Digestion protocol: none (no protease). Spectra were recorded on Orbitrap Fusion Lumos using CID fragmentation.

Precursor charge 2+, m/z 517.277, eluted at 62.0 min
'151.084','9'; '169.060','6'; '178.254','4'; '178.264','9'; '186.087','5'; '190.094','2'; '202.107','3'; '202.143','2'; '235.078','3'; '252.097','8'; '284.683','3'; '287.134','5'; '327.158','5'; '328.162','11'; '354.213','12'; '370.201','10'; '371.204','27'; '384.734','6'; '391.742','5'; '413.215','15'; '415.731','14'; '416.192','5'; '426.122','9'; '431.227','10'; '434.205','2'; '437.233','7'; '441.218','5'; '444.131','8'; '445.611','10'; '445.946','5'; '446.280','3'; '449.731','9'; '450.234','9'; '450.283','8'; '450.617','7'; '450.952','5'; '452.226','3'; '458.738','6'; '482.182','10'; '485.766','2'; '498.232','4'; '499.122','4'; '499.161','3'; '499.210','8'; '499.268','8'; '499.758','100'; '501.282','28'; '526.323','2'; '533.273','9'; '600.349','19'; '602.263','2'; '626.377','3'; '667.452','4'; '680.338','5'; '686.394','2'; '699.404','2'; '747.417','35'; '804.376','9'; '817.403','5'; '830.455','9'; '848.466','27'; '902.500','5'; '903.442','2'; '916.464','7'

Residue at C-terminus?
Valine, i.e. V.

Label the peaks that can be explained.
354.213 y(3); 501.282 y(4); 600.349 y(5); 747.417 y(6); 848.466 y(7); 186.087 b(2); 287.134 b(3); 434.205 b(4); 533.273 b(5); 680.338 b(6); 817.403 b(7); 916.464 b(8); 458.738 b(8)++; 830.455 y(7)-H2O; 415.731 y(7)-H2O++; 169.060 b(2)-NH3; 416.192 b(4)-H2O; 449.731 b(8)-H2O++; 450.234 b(8)-H2O++ M+1

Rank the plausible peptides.
GQTFVFHVV (0.99)

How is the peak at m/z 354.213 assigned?
m/z 354.213 = y(3); the last 3 residues (HVV), charge 1+.

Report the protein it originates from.
Bridge-like lipid transfer protein family member 1 (BLTP1, Q2LD37), residues 939 to 947.